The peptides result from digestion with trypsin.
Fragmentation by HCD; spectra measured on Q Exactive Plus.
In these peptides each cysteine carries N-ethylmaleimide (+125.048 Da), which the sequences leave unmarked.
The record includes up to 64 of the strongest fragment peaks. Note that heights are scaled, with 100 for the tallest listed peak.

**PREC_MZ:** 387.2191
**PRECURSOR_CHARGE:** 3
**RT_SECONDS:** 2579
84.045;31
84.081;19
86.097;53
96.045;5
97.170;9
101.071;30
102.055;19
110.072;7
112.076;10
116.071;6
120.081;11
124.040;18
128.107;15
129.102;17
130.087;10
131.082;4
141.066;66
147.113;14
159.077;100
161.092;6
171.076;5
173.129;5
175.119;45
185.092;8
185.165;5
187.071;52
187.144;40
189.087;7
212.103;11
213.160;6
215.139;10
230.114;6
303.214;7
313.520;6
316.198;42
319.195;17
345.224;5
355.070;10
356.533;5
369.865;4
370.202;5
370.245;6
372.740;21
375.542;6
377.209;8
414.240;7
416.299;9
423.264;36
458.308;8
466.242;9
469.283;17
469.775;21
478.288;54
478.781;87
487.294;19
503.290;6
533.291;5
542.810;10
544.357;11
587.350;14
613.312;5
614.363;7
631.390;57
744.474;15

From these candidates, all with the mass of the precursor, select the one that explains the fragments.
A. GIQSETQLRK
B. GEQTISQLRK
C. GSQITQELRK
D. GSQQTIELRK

Candidate B. Matched b and y ions per candidate: 4 for A, 11 for B, 3 for C and 3 for D.

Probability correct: 99%
Fragment assignments:
159.077  a2
478.781  y8-NH3^2
631.390  y5
478.288  y8-H2O^2
86.097  immonium L/I
187.071  b2
316.198  y5^2
187.144  TI-CO internal
423.264  y7^2
84.045  immonium E-H2O
101.071  immonium Q
372.740  y6^2
487.294  y8^2
102.055  immonium E
84.081  immonium K-NH3
129.102  y1-H2O
744.474  y6
147.113  y1
544.357  y4
212.103  QT-H2O internal
130.087  y1-NH3
542.810  y9-H2O^2
215.139  TI internal
416.299  y3
614.363  y5-NH3
303.214  y2
230.114  QT internal